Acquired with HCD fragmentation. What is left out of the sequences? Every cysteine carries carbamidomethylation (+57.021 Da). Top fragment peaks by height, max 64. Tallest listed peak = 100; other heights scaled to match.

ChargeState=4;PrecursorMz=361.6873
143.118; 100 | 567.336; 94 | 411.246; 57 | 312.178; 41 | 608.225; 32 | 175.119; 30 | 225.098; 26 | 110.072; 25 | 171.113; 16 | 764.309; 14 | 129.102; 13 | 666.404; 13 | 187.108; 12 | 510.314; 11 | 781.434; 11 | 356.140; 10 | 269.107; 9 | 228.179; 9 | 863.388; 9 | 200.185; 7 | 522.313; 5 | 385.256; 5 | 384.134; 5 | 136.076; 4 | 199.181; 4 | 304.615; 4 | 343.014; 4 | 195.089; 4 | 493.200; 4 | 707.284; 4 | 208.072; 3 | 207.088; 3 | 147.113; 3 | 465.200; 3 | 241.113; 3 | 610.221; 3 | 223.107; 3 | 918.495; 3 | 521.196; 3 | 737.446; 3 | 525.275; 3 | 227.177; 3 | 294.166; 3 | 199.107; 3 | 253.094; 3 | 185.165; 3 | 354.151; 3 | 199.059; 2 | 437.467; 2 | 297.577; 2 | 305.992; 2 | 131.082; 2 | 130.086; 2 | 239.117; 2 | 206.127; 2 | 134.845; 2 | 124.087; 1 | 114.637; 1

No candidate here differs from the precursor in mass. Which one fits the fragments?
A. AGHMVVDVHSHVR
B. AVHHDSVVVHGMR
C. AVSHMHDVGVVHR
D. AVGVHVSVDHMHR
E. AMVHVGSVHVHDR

C fits best.

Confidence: 0.99
Peak identities: 175.119 [y1 +R], 312.178 [y2 +H], 411.246 [y3 +V], 206.127 [y3²⁺], 510.314 [y4 +V], 567.336 [y5 +G], 666.404 [y6 +V], 781.434 [y7 +D], 918.495 [y8 +H], 525.275 [y9²⁺ +M], 171.113 [b2 +AV], 294.166 [y2-H2O], 143.118 [a2], 187.108 [int VS], 207.088 [int SH-H2O], 225.098 [int SH], 241.113 [int HM-CO], 253.094 [int HD], 269.107 [int HM], 356.140 [int SHM], 384.134 [int MHD], 493.200 [int SHMH], 521.196 [int HMHD], 110.072 [imm H]